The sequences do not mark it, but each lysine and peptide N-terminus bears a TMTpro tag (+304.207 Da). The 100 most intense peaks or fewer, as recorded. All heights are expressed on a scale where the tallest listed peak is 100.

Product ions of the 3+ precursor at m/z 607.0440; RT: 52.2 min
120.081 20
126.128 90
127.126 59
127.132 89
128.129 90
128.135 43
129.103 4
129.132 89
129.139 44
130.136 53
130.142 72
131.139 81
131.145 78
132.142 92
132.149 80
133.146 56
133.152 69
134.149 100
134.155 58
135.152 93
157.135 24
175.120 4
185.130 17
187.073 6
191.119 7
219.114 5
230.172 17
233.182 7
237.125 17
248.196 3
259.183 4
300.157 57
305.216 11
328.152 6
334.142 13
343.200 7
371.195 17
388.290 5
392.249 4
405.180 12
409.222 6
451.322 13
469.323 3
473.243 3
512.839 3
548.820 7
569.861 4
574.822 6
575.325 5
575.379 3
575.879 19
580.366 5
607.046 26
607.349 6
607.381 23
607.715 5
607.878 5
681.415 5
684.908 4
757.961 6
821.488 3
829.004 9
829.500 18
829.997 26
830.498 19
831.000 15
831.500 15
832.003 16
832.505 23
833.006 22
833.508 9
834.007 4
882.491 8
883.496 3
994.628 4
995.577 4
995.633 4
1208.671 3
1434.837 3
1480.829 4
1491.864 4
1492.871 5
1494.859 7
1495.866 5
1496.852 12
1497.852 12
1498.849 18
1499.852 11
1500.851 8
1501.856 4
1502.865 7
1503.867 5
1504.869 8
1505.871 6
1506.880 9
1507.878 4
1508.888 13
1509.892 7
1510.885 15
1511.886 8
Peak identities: 134.15 (tag reporter), 135.15 (tag reporter), 132.14 (tag reporter), 126.13 (tag reporter), 128.13 (tag reporter), 127.13 (tag reporter), 129.13 (tag reporter), 131.14 (tag reporter), 132.15 (tag reporter), 131.15 (tag reporter), 130.14 (tag reporter), 133.15 (tag reporter), 127.13 (tag reporter), 134.16 (tag reporter), 133.15 (tag reporter), 130.14 (tag reporter), 129.14 (tag reporter), 128.14 (tag reporter), 607.05 (precursor+++), 607.38 (precursor+++ 13C), 451.32 (y1), 305.22 (whole tag), 882.49 (y5), 607.72 (precursor+++ 13C2), 580.37 (y2), 681.42 (y3), 995.58 (y6), 392.25 (b1), 569.86 (b5++), 684.91 (b7++), 469.32 (b3++), 883.50 (y5 13C), 512.84 (b4++)
Peptide: SKLSNTEK
Match confidence: 0.90
Intensity explained: 68%
Cleavages seen: 7 of 7
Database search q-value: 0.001
Protein match: Nischarin (Nisch, Q80TM9)
Location: 466-473
Order not shown by the fragments: none

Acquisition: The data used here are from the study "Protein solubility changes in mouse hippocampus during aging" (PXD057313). Taxon: Mus musculus. Experimental condition: run type: fraction series; material: hippocampus; fraction: 12. Proteins were digested with trypsin. Instrument = Orbitrap Exploris 480; fragmentation = HCD.